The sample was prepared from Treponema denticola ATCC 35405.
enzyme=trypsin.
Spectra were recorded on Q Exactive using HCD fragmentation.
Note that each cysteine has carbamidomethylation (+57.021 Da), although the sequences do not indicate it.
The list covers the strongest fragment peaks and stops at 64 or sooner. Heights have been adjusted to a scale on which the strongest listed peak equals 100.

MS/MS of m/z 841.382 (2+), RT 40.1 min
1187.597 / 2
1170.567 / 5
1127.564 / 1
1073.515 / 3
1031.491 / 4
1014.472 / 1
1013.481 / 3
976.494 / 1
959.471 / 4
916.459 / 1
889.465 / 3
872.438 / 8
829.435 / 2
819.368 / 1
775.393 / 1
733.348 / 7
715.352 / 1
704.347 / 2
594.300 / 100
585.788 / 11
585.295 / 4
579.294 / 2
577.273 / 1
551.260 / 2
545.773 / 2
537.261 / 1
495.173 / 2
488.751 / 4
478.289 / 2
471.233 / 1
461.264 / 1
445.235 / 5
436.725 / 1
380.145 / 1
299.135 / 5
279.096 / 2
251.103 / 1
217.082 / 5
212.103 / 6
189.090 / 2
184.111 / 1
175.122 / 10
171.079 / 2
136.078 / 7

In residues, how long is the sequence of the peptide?
It contains 14 residues.

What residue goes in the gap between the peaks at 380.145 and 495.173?
The gap equals 115.028 and corresponds to aspartate (D), which has a residue mass of 115.027.

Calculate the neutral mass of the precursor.
Multiplying (m/z − 1.00728) by 2 gives a neutral mass of 1680.749 Da.

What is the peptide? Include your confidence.
TDYDPNSPANEFRR
Match probability: 99%

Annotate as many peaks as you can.
136.078: imm Y | 175.122: y1 | 189.090: a2 | 212.103: internal PN | 217.082: b2 | 251.103: internal DY-CO | 279.096: internal DY | 299.135: internal PNS | 380.145: b3 | 436.725: y7-NH3++ | 445.235: y7++ | 461.264: y3-NH3 | 478.289: y3 | 488.751: y8++ | 495.173: b4 | 537.261: y9-NH3++ | 545.773: y9++ | 585.295: y10-H2O++ | 585.788: y10-NH3++ | 594.300: y10++ | 704.347: y5-NH3 | 715.352: internal PANEFR | 733.348: y12++ | 775.393: y6-NH3 | 872.438: y7-NH3 | 889.465: y7 | 959.471: y8-NH3 | 976.494: y8 | 1073.515: y9-NH3 | 1170.567: y10-NH3 | 1187.597: y10